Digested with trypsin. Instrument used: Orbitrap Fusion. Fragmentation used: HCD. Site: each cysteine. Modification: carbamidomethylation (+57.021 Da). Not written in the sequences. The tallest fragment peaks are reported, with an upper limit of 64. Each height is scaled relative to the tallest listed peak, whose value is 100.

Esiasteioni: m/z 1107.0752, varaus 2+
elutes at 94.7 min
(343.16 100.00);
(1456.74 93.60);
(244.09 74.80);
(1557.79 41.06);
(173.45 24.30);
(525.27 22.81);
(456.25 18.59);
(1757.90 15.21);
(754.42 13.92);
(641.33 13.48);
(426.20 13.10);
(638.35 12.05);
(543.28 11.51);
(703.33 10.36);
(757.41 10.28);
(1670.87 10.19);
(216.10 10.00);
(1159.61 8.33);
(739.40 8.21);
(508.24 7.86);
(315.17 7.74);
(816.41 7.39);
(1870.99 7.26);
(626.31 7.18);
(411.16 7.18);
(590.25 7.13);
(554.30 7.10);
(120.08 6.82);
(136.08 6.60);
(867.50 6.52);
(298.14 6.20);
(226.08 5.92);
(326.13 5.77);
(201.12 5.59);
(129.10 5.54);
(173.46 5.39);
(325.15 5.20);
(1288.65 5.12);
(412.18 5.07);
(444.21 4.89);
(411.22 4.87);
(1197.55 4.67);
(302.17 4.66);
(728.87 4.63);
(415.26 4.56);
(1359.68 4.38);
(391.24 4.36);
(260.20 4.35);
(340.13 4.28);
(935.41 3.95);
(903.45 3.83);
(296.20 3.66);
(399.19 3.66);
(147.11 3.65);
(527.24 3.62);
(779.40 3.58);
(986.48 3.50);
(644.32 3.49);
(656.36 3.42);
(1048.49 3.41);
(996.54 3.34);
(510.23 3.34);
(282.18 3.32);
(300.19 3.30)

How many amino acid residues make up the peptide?
19 residues.

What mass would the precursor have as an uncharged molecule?
2212.136 Da, obtained as 2 × (m/z − 1.00728).

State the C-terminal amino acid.
Lysine (K).

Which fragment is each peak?
y1+ +K 147.11 | y2+ +I 260.20 | y3+ +M 391.24 | y4+ +Y 554.30 | y5+ +S 641.33 | y6+ +L 754.42 | y7+ +I 867.50 | y8+ +E 996.54 | y9+ +Y 1159.61 | y10+ +E 1288.65 | y11+ +A 1359.68 | y12+ +P 1456.74 | y12++ 728.87 | y13+ +T 1557.79 | y13++ 779.40 | y14+ +L 1670.87 | y15+ +S 1757.90 | y16+ +L 1870.99 | b2+ +NE 244.09 | b3+ +V 343.16 | b4+ +L 456.25 | b5+ +S 543.28 | b6+ +L 656.36 | b7+ +T 757.41 | y1-H2O+ 129.10 | b2-H2O+ 226.08 | b3-H2O+ 325.15 | b3-NH3+ 326.13 | b5-H2O+ 525.27 | b6-H2O+ 638.35 | b7-H2O+ 739.40 | a2+ 216.10 | a3+ 315.17 | int(LS) 201.12 | int(VLS-H2O) 282.18 | int(PAE) 298.14 | int(VLS) 300.19 | int(SLT) 302.17 | int(TPAE) 399.19 | int(LSLT) 415.26 | int(PAEYE) 590.25 | int(PAEYEI) 703.33 | immonium Y 136.08

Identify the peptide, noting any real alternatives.
NEVLSLTPAEYEILSYMIK, probability 99%

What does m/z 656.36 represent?
m/z 656.36 is assigned as b6+, that is, the first 6 residues (NEVLSL), charge 1+.

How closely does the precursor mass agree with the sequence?
The computed m/z is 1107.0741; the error is therefore +1.0 ppm.

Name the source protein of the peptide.
Two-component system response regulator (SMUL_0743, A0AA86E1Q8, Sulfurospirillum multivorans), residues 146 to 164.

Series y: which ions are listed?
y1, y2, y3, y4, y5, y6, y7, y8, y9, y10, y11, y12, y13, y14, y15 and y16.